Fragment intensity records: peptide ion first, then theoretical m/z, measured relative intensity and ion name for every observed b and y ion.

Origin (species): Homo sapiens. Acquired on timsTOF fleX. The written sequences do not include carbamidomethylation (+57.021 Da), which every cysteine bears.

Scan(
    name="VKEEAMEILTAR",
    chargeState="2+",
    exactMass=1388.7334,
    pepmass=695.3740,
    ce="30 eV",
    mz=[347.20, 460.29, 486.26, 557.29, 573.37, 688.33, 702.41, 817.38, 833.45, 904.49, 930.46, 1033.53, 1162.58],
    abundance=[76, 76, 25, 77, 31, 52, 74, 67, 100, 77, 64, 34, 88],
    annotation=["y3", "y4", "b4", "b5", "y5", "b6", "y6", "b7", "y7", "y8", "b8", "y9", "y10"]
)

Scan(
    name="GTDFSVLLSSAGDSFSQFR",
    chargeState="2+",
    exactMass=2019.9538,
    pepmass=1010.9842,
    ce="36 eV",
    mz=[322.19, 450.25, 508.20, 537.28, 607.27, 684.35, 720.36, 771.38, 833.44, 886.41, 920.47, 943.43, 1007.50, 1014.46, 1078.54, 1101.50, 1135.56, 1188.53, 1250.59, 1301.61, 1414.70],
    abundance=[62, 89, 59, 88, 41, 36, 9, 20, 78, 20, 54, 91, 52, 43, 49, 42, 26, 100, 9, 31, 66],
    annotation=["y2", "y3", "b5", "y4", "b6", "y5", "b7", "y6", "b8", "y7", "b9", "y8", "b10", "y9", "b11", "y10", "b12", "y11", "b13", "y12", "y13"]
)

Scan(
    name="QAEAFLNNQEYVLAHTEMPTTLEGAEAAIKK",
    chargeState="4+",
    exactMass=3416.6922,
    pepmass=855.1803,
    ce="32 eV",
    mz=[275.21, 329.15, 400.18, 660.34, 664.87, 774.38, 916.51, 1045.49, 1130.64],
    abundance=[66, 48, 68, 10, 100, 22, 58, 10, 36],
    annotation=["y2", "b3", "b4", "b6", "y13++", "b7", "y9", "b18++", "y11"]
)

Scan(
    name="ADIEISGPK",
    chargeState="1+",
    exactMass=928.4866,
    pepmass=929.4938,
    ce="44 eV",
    mz=[244.17, 301.19, 501.30, 542.28, 630.35, 686.34, 743.43],
    abundance=[100, 48, 8, 63, 18, 28, 58],
    annotation=["y2", "y3", "y5", "b5", "y6", "b7", "y7"]
)

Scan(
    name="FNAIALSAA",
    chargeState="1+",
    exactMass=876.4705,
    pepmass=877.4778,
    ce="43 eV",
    mz=[248.12, 262.12, 333.16, 361.21, 432.25, 446.24, 517.28, 545.33, 616.37, 630.36, 717.39, 788.43],
    abundance=[49, 44, 100, 79, 43, 66, 88, 65, 39, 62, 37, 29],
    annotation=["y3", "b2", "b3", "y4", "y5", "b4", "b5", "y6", "y7", "b6", "b7", "b8"]
)

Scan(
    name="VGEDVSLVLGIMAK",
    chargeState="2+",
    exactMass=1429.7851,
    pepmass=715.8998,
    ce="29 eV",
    mz=[500.24, 519.30, 632.38, 700.35, 731.45, 799.42, 844.53, 912.50, 931.56, 1284.69, 1331.72],
    abundance=[59, 45, 100, 75, 10, 73, 81, 52, 32, 22, 37],
    annotation=["b5", "y5", "y6", "b7", "y7", "b8", "y8", "b9", "y9", "b13", "y13"]
)

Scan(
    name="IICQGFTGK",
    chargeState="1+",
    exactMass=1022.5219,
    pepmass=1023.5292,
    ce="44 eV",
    mz=[305.18, 452.25, 509.27, 637.33, 719.35, 797.36, 877.42],
    abundance=[50, 56, 33, 48, 100, 67, 18],
    annotation=["y3", "y4", "y5", "y6", "b6", "y7", "b8"]
)

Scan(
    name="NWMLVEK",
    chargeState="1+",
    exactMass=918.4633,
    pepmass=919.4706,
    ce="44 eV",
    mz=[276.16, 301.13, 375.22, 432.17, 488.31, 545.25, 644.32],
    abundance=[83, 75, 30, 85, 68, 50, 100],
    annotation=["y2", "b2", "y3", "b3", "y4", "b4", "b5"]
)

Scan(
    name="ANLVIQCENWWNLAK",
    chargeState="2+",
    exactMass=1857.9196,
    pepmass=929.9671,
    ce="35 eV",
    mz=[299.17, 398.24, 445.28, 511.32, 631.36, 639.38, 799.41, 928.46, 931.48],
    abundance=[70, 56, 39, 45, 32, 100, 50, 92, 67],
    annotation=["b3", "b4", "y4", "b5", "y5", "b6", "b7", "b8", "y7"]
)

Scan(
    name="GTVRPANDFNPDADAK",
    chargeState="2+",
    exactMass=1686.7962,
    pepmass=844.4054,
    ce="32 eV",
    mz=[333.18, 404.21, 616.29, 696.38, 811.41, 877.41, 958.47, 992.43, 1072.52, 1284.60, 1470.66],
    abundance=[100, 56, 31, 59, 83, 83, 59, 25, 11, 65, 33],
    annotation=["y3", "y4", "y6", "b7", "b8", "y8", "b9", "y9", "b10", "b12", "b14"]
)

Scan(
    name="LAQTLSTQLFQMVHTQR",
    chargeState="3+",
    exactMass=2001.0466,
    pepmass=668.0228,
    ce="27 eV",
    mz=[303.18, 404.23, 414.23, 523.76, 527.32, 541.28, 580.31, 640.35, 644.33, 694.86, 738.37, 771.39, 794.92, 845.44, 899.45, 909.47, 944.99, 1046.52],
    abundance=[58, 45, 73, 44, 69, 7, 55, 41, 50, 88, 52, 64, 69, 100, 47, 45, 19, 47],
    annotation=["y2", "y3", "b4", "y8++", "b5", "y4", "y9++", "y5", "y10++", "y11++", "y12++", "y6", "y13++", "y14++", "y7", "y15++", "y16++", "y8"]
)